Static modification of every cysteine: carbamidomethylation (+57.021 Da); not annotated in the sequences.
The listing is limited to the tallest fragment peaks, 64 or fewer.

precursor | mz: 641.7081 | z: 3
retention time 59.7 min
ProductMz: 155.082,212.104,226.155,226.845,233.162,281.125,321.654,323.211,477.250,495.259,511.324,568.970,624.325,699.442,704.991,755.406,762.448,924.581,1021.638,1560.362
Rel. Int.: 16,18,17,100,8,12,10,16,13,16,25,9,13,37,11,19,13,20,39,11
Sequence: PGGPSVFIFPPKPKDVLK
ID confidence: fairly confident
Share of listed intensity explained: 59%
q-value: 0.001
Taxon: Equus caballus
Measured neutral mass: 1922.102 Da
Residues whose order the peaks leave open: P1-G2, P4-V6, F7-I8, P11-K12, P13-K18
Explained peaks: 699.442 [y6], 924.581 [y8], 1021.638 [y9], 511.324 [y9^2], 155.082 [b2], 212.104 [b3], 495.259 [b6], 755.406 [b8], 477.250 [b6-18], 624.325 [b7-18], 226.155 [internal PK], 323.211 [internal PPK]

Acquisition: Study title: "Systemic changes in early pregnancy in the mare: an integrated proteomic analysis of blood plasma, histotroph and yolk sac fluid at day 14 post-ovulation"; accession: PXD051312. Species of origin: Equus caballus. Experimental condition: health: non-pregnant; time: day 14 post-ovulation. The enzyme used for digestion was trypsin. Which fragmentation method? HCD.